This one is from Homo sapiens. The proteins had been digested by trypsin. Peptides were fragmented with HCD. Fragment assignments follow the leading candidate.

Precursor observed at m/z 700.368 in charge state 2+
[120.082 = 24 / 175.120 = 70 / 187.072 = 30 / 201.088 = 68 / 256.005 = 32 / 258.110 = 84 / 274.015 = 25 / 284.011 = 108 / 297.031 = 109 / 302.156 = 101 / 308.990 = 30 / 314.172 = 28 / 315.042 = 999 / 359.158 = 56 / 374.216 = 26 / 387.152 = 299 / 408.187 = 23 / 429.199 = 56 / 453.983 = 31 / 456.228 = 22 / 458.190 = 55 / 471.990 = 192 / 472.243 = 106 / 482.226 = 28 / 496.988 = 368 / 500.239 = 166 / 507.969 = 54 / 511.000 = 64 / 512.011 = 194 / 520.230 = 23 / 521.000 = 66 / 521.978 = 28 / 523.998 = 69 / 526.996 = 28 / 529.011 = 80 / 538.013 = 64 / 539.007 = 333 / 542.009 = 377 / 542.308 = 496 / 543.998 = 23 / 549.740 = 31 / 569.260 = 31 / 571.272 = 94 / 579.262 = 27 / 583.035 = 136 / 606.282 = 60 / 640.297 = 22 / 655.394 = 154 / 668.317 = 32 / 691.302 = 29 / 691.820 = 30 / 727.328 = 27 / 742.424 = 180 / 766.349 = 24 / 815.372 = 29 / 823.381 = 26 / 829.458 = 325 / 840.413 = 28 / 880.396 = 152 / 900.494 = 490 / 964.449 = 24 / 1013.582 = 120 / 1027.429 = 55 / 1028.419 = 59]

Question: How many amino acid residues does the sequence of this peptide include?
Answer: 14 residues long.

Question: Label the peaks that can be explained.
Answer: 175.120 = y1, 374.216 = y3, 542.308 = y5, 655.394 = y6, 742.424 = y7, 829.458 = y8, 900.494 = y9, 1013.582 = y10, 187.072 = b2, 258.110 = b3, 387.152 = b4, 500.239 = b5, 571.272 = b6, 482.226 = b5-H2O, 640.297 = b7-H2O, 727.328 = b8-H2O, 840.413 = b9-H2O, 359.158 = a4, 472.243 = a5, 314.172 = internal AEI, 429.199 = internal DAEI

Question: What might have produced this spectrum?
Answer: {"ADAEIASSLPAAQR": "secure"}

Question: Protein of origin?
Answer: Transmembrane protein 131-like (TMEM131L, A2VDJ0), residues 1270 to 1283.

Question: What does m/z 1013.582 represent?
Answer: That's y10 at m/z 1013.582, in other words the last 10 residues (IASSLPAAQR), charge 1+.

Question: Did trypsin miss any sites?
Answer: None.